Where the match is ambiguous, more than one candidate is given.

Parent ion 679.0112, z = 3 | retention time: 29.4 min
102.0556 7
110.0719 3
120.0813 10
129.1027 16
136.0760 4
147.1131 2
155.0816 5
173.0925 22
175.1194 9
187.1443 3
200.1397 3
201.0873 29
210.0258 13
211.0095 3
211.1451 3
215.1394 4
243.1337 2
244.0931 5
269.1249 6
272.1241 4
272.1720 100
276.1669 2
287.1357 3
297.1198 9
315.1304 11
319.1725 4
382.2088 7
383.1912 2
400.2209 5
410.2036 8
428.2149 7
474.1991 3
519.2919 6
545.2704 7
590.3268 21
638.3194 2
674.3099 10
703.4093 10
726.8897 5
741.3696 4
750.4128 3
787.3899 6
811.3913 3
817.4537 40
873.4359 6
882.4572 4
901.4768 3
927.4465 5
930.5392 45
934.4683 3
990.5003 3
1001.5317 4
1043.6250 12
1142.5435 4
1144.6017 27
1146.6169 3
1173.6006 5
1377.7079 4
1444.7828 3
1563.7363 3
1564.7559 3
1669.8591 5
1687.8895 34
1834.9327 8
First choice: AEADGFTAKPLFLESADPR, 99%
Modified residues: none; Monoisotopic mass: 2034.0058 Da; Error: +2.9 ppm; Cleavages seen: 10 of 18; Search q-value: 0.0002; From protein: Universal stress domain containing protein (ACA1_399900, L8GID1); Protein positions: 56-74; Order not fixed by the main ion series: A1-E2, D4-F6, T7-K9, P10-L11, S15-D17
Fragment ions:
102.0556 7 imm. E
110.0719 3 unassigned
120.0813 10 imm. F
129.1027 16 unassigned
136.0760 4 unassigned
147.1131 2 unassigned
155.0816 5 unassigned
173.0925 22 a2
175.1194 9 y1
187.1443 3 unassigned
200.1397 3 internal AK
201.0873 29 b2
210.0258 13 unassigned
211.0095 3 unassigned
211.1451 3 internal PL
215.1394 4 internal LE-CO
243.1337 2 internal LE
244.0931 5 internal ADG
269.1249 6 unassigned
272.1241 4 b3
272.1720 100 y2
276.1669 2 unassigned
287.1357 3 unassigned
297.1198 9 unassigned
315.1304 11 unassigned
319.1725 4 unassigned
382.2088 7 unassigned
383.1912 2 unassigned
400.2209 5 unassigned
410.2036 8 unassigned
428.2149 7 unassigned
474.1991 3 unassigned
519.2919 6 unassigned
545.2704 7 y5
590.3268 21 unassigned
638.3194 2 unassigned
674.3099 10 y6
703.4093 10 unassigned
726.8897 5 unassigned
741.3696 4 unassigned
750.4128 3 unassigned
787.3899 6 y7
811.3913 3 unassigned
817.4537 40 unassigned
873.4359 6 unassigned
882.4572 4 y16²⁺
901.4768 3 unassigned
927.4465 5 unassigned
930.5392 45 unassigned
934.4683 3 y8
990.5003 3 unassigned
1001.5317 4 unassigned
1043.6250 12 unassigned
1142.5435 4 unassigned
1144.6017 27 y10
1146.6169 3 unassigned
1173.6006 5 unassigned
1377.7079 4 unassigned
1444.7828 3 y13
1563.7363 3 unassigned
1564.7559 3 unassigned
1669.8591 5 unassigned
1687.8895 34 unassigned
1834.9327 8 y17

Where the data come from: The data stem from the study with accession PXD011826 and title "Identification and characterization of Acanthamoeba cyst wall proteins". Source organism: Acanthamoeba castellanii str. Neff. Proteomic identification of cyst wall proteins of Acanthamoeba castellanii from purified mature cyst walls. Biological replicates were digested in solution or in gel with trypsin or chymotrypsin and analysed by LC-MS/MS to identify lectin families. Sample conditions: strain: Neff; material: purified mature cyst walls. Protease used: trypsin.